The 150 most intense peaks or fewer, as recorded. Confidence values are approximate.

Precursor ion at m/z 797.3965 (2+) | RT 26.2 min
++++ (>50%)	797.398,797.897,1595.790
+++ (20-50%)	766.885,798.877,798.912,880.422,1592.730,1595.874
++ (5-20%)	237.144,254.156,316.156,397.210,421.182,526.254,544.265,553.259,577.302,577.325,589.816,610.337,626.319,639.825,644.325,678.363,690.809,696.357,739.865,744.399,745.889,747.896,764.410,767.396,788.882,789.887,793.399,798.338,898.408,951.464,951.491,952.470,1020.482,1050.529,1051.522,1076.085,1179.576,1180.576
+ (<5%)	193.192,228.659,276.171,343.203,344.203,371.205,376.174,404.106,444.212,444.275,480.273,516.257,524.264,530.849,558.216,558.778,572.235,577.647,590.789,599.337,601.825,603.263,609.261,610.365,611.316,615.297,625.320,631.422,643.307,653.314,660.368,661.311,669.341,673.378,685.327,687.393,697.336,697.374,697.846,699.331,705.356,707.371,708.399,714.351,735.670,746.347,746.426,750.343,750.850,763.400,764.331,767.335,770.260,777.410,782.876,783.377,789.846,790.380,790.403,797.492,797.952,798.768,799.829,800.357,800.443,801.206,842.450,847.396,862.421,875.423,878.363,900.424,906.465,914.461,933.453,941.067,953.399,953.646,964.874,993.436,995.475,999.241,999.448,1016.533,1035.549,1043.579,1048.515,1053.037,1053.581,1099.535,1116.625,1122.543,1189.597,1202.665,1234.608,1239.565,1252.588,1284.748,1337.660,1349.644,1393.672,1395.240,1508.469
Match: TVDVEVASDTPHPAR (secure)
Modified residues: none; Formula: C67H108N20O25; Monoisotopic mass: 1592.7794 Da; Mass error: -0.6 ppm; Explained intensity: 33%; Bond coverage: 11 of 14; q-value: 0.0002; Species: Escherichia coli; Precursor neutral mass: 1592.778 Da; Residues the ladder does not order: T1-V2, P13-R15
Labelled peaks: 343.203 y3 | 480.273 y4 | 577.325 y5 | 678.363 y6 | 793.399 y7 | 880.422 y8 | 951.464 y9 | 1050.529 y10 | 1179.576 y11 | 639.825 y12++ | 1393.672 y13 | 697.336 y13++ | 316.156 b3 | 544.265 b5 | 660.368 y6-H2O | 862.421 y8-H2O | 933.453 y9-H2O | 397.210 b4-H2O | 526.254 b5-H2O | 625.320 b6-H2O | 696.357 b7-H2O | 783.377 b8-H2O | 898.408 b9-H2O | 999.448 b10-H2O | 788.882 precursor-NH3++ | 797.398 precursor++ | 797.897 precursor++ isotope | 952.470 y9 isotope | 1180.576 y11 isotope

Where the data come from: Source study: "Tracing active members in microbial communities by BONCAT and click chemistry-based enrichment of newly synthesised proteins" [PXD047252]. The study covers Saccharomyces cerevisiae and Escherichia coli str. K-12 substr. W3110. The sample: extract: newly synthesised protein eluate (amino acid-blocked streptavidin beads). Digestion of the proteins employed trypsin. Mass spectrometer used: Bruker Daltonics timsTOF series.